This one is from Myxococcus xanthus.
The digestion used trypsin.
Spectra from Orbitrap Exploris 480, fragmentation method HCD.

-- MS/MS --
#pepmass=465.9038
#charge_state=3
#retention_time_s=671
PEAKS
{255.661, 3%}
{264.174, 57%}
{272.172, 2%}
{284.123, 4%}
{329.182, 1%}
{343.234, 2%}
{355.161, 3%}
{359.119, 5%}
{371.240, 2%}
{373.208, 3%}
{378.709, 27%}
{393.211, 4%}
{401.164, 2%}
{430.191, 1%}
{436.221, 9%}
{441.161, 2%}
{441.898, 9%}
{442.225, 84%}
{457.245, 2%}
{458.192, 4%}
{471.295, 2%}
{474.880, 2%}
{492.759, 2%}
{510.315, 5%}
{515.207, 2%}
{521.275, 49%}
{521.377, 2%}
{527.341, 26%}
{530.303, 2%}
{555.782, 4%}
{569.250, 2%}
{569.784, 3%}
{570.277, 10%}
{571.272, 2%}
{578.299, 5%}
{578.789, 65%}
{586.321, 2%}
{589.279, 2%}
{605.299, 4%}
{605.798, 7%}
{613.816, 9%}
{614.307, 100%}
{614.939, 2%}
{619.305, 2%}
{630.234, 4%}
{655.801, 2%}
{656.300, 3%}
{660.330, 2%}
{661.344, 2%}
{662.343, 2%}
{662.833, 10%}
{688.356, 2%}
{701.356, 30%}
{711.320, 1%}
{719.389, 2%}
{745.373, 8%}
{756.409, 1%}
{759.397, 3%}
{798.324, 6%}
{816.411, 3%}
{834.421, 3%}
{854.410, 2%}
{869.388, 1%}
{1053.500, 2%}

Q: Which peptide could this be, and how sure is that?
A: APAN(deam)GLDNDPVRR
Probability: 99%

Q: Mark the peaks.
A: 255.661 -> y4-NH3 2+ | 264.174 -> y4 2+ | 284.123 -> int. PAN(deam) | 355.161 -> b4 | 378.709 -> y6 2+ | 401.164 -> int. N(deam)GLD | 436.221 -> y7 2+ | 442.225 -> y12 3+ | 492.759 -> y8 2+ | 510.315 -> y4-NH3 | 521.275 -> y9 2+ | 527.341 -> y4 | 569.784 -> y10-H2O 2+ | 570.277 -> y10-NH3 2+ | 578.789 -> y10 2+ | 605.299 -> y11-H2O 2+ | 605.798 -> y11-NH3 2+ | 614.307 -> y11 2+ | 662.833 -> y12 2+ | 756.409 -> y6 | 854.410 -> y7-NH3